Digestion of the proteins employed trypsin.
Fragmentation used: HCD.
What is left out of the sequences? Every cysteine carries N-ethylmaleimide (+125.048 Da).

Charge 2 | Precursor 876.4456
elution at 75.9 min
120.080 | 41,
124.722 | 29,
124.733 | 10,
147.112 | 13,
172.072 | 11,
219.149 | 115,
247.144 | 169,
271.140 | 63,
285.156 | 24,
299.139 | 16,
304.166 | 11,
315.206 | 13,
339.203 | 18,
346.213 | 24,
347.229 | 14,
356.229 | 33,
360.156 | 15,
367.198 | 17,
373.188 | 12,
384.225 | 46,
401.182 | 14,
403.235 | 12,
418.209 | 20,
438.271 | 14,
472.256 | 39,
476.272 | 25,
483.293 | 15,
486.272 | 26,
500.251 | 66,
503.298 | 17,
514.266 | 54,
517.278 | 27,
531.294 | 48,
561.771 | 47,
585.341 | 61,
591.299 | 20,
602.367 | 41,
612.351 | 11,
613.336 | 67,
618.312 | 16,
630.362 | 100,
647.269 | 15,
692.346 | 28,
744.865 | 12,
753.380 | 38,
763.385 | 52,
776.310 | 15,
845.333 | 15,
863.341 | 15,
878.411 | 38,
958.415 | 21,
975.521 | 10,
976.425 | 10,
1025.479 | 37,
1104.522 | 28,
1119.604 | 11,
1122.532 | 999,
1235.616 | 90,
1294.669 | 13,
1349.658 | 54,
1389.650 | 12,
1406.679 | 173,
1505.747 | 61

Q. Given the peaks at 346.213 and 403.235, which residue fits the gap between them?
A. Taking the difference yields 57.022, in agreement with glycine (G), residue mass 57.021.

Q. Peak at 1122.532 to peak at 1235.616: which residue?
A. Peak-to-peak difference 113.084; matches leucine or isoleucine (L/I), residue mass 113.084.

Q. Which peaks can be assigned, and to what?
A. 147.11 is y1 +K; 347.23 is y3 +SI; 476.27 is y4 +E; 591.30 is y5 +D; 692.35 is y6 +T; 763.39 is y7 +A; 878.41 is y8 +D; 1025.48 is y9 +F; 1122.53 is y10 +P; 561.77 is y10 2+; 1235.62 is y11 +L; 618.31 is y11 2+; 1349.66 is y12 +N; 1406.68 is y13 +G; 1505.75 is y14 +V; 753.38 is y14 2+; 247.14 is b2 +VF; 346.21 is b3 +V; 403.24 is b4 +G; 517.28 is b5 +N; 630.36 is b6 +L; 1104.52 is y10-H2O; 1389.65 is y13-NH3; 744.87 is y14-NH3 2+; 500.25 is b5-NH3; 612.35 is b6-H2O; 613.34 is b6-NH3; 219.15 is a2; 602.37 is a6; 172.07 is GN internal; 271.14 is VGN internal; 285.16 is GNL internal; 304.17 is FVG internal; 360.16 is PFD internal; 384.23 is VGNL internal; 418.21 is FVGN internal; 472.26 is NLPF internal; 647.27 is PFDATD internal; 120.08 is Imm-F

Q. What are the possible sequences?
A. VFVGNLPFDATDESIK (prob. 0.99)

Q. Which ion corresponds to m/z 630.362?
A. The peak at m/z 630.362 belongs to b6, i.e. the first 6 residues (VFVGNL), charge 1+.